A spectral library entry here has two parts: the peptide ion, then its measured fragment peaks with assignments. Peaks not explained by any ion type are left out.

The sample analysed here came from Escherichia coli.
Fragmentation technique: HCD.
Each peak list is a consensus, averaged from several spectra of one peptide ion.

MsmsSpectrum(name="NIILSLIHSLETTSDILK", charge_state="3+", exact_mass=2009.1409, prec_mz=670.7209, peaks=[(147.113, 1211, "y1"), (200.140, 9999, "a2"), (215.140, 646, "internal LE-28"), (225.099, 311, "internal HS"), (228.135, 3772, "b2"), (229.118, 552, "internal DI"), (243.135, 337, "internal LE"), (251.151, 409, "internal IH"), (260.198, 1028, "y2"), (341.220, 1064, "b3"), (373.282, 568, "y3"), (613.327, 530, "y11-18^2"), (622.331, 1605, "y11^2"), (678.873, 365, "y12^2"), (777.433, 652, "y7"), (778.930, 1041, "y14^2"), (835.474, 1182, "y15^2"), (883.510, 290, "y16-17^2"), (892.016, 1487, "y16^2"), (906.479, 691, "y8"), (1019.562, 782, "y9"), (1106.595, 2280, "y10"), (1243.655, 2270, "y11"), (1356.740, 451, "y12")])
Match probability: 0.99

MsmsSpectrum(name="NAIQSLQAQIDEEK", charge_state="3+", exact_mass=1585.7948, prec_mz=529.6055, peaks=[(129.102, 9999, "y1-18"), (130.087, 3784, "y1-17"), (147.113, 6514, "y1"), (158.092, 6718, "a2"), (186.088, 6197, "b2"), (258.145, 3401, "y2-18"), (276.156, 3173, "y2"), (299.172, 6520, "b3"), (387.188, 3212, "y3-18"), (496.257, 3042, "b5-18"), (514.263, 3937, "b5"), (520.224, 6987, "y4"), (633.308, 7670, "y5"), (744.343, 3871, "y6-17"), (761.369, 3021, "y6"), (832.404, 8251, "y7"), (943.437, 3287, "y8-17")])
Match probability: 0.99

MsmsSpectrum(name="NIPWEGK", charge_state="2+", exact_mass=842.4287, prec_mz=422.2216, peaks=[(70.065, 2522, "P immonium"), (84.045, 439, "E-18 immonium"), (84.081, 1269, "K-17 immonium"), (86.097, 9999, "L/I immonium"), (87.055, 334, "a1"), (102.055, 233, "E immonium"), (129.102, 1110, "y1-18"), (130.086, 409, "y1-17"), (147.113, 539, "y1"), (159.091, 442, "W immonium"), (186.124, 166, "y2-18"), (200.139, 5244, "a2"), (204.134, 947, "y2"), (228.134, 433, "b2"), (256.144, 1082, "internal PW-28"), (284.140, 1249, "internal PW"), (308.658, 421, "y5^2"), (315.166, 954, "y3-18"), (316.129, 132, "internal WE"), (333.176, 709, "y3"), (413.181, 519, "internal PWE"), (519.256, 406, "y4"), (616.307, 571, "y5")])
Match probability: 0.99